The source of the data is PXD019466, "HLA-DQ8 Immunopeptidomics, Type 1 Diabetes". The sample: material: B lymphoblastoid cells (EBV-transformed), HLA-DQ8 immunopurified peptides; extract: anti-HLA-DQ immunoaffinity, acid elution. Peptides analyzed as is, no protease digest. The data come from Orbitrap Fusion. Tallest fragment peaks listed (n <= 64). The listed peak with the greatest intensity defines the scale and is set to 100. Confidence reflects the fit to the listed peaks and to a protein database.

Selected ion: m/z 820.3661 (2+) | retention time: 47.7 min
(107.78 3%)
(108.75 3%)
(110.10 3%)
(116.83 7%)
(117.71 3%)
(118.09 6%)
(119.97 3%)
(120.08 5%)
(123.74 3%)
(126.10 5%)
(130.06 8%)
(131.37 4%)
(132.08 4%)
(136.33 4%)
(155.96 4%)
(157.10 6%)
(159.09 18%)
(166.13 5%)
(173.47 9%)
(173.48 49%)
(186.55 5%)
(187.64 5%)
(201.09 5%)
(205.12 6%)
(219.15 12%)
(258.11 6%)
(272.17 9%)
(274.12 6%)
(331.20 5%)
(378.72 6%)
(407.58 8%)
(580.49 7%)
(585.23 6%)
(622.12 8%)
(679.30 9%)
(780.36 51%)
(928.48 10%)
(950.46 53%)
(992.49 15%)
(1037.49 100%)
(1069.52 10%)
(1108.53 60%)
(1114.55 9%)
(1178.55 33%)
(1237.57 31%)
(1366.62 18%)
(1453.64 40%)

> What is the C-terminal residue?
P, that is, proline.

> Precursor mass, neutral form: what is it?
1638.718 Da [(m/z − 1.00728) × 2].

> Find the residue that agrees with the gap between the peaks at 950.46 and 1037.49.
It works out to 87.03, which fits serine (S) (residue mass 87.03).

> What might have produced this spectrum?
WSEEASGITYEDRP
Match confidence: 0.99

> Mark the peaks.
1037.49  y(9)
1108.53  y(10)
950.46  y(8)
780.36  y(6)
1453.64  y(13)
1237.57  y(11)
1366.62  y(12)
159.09  imm(W)
272.17  y(2)
679.30  y(5)
585.23  b(5)-H2O
274.12  b(2)
201.09  internal-EA

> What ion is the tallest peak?
That's y(9) at m/z 1037.49, in other words the last 9 residues (SGITYEDRP), charge 1+.